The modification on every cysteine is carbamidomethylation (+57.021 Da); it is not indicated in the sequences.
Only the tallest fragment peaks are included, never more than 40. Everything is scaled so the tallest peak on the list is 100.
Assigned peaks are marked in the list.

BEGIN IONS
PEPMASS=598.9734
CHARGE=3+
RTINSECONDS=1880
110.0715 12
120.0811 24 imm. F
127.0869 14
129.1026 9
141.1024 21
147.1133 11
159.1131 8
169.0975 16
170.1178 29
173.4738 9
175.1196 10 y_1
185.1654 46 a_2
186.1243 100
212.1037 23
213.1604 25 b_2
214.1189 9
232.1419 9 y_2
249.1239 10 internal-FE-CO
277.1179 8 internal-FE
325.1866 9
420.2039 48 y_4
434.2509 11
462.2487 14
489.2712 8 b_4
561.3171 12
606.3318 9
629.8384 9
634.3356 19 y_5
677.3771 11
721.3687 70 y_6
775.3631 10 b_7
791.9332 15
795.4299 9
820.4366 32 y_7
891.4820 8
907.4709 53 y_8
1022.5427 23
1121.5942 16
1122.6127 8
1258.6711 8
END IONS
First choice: IVFEDGNISVSK(hib)GMGR 90%
Modified residues: hydroxyisobutyrylation on K12
Matched intensity: 47%
Bonds covered: 10 of 15
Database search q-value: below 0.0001
Protein's organism: Mus musculus
Measured neutral mass: 1793.898 Da

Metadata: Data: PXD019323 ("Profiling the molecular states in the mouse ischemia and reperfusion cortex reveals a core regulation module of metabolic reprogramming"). The material is from Mus musculus. For digestion, trypsin was used. Mass spectrometer Q Exactive Plus, fragmentation HCD.